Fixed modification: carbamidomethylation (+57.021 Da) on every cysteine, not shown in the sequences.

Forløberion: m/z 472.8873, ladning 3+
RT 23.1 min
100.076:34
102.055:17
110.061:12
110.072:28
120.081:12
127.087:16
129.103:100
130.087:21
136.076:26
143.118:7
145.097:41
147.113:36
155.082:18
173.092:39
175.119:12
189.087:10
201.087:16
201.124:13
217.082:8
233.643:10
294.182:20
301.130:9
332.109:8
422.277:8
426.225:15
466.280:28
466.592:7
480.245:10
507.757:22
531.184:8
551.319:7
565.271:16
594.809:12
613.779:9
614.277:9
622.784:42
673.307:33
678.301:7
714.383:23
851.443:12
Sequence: ATDDYHYEKFK
Estimated confidence: 99%
Mods: none; Theoretical neutral mass: 1415.6357 Da; Bonds covered: 10 of 10; Taxon: Homo sapiens; Precursor neutral mass: 1415.640 Da; Order not fixed by the main ion series: none
Peak labels:
147.113  y1
294.182  y2
422.277  y3
551.319  y4
714.383  y5
851.443  y6
426.225  y6(2+)
507.757  y7(2+)
565.271  y8(2+)
622.784  y9(2+)
673.307  y10(2+)
173.092  b2
129.103  y1-H2O
130.087  y1-NH3
613.779  y9-H2O(2+)
155.082  b2-H2O
145.097  a2
189.087  internal-TD-CO
217.082  internal-TD
301.130  internal-YH
332.109  internal-TDD
531.184  internal-DDYH
102.055  imm. E
110.072  imm. H
120.081  imm. F
136.076  imm. Y
614.277  y9-H2O(2+) 13C

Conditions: The specimen is from Homo sapiens. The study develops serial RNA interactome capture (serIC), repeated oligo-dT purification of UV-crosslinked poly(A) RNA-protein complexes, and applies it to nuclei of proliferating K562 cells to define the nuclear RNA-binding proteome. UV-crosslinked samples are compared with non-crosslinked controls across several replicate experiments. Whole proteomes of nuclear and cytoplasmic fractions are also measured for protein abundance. Conditions of this sample: strain: K562; material: cytoplasmic fraction; extract: total protein; method: nanoLC-MS/MS Q Exactive Plus, data-dependent. Digestion protease: trypsin. MS2 fragmentation method: HCD.